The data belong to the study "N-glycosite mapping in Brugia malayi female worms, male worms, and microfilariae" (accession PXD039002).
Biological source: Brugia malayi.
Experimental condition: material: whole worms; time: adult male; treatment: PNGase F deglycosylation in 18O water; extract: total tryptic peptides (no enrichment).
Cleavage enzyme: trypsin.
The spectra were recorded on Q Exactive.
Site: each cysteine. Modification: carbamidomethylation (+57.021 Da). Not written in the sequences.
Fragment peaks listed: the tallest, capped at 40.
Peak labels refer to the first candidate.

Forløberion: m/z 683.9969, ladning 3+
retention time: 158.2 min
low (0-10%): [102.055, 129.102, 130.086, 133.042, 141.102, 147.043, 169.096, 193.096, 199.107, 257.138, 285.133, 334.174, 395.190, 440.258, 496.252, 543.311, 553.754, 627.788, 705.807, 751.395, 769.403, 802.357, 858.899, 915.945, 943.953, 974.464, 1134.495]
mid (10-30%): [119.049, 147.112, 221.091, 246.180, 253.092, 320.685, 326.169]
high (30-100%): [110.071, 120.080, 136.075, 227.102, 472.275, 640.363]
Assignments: y1 at 147.112, y2 at 246.180, y4 at 472.275, y5 at 543.311, y6 at 640.363, y6²⁺ at 320.685, y7 at 769.403, y13²⁺ at 802.357, y14²⁺ at 858.899, y16²⁺ at 943.953, b2 at 221.091, b3 at 334.174, b8 at 974.464, b9 at 1134.495, b11²⁺ at 705.807, y1-H2O at 129.102, y1-NH3 at 130.086, y7-H2O at 751.395, a2 at 193.096, internal PA-CO at 141.102, internal PA at 169.096, internal EP-CO at 199.107, internal EP at 227.102, internal HD at 253.092, internal FH-CO at 257.138, internal FH at 285.133, internal PEV at 326.169, internal EPAP at 395.190, immonium E at 102.055, immonium H at 110.071, immonium F at 120.080, immonium C(cam) at 133.042, immonium Y at 136.075
Possible peptides:
  YGLLFHDQCFEPAPEVK (confidence 99%)
Modifications: only the fixed ones | Molecular formula: C95H136N22O27S | Calculated monoisotopic mass: 2048.9666 Da | Precursor error: +1.1 ppm | Intensity explained: 92% | Backbone bonds with an ion: 12 of 16 | Neutral mass: 2048.969 Da | Order not shown by the fragments: F5-Q8, P14-E15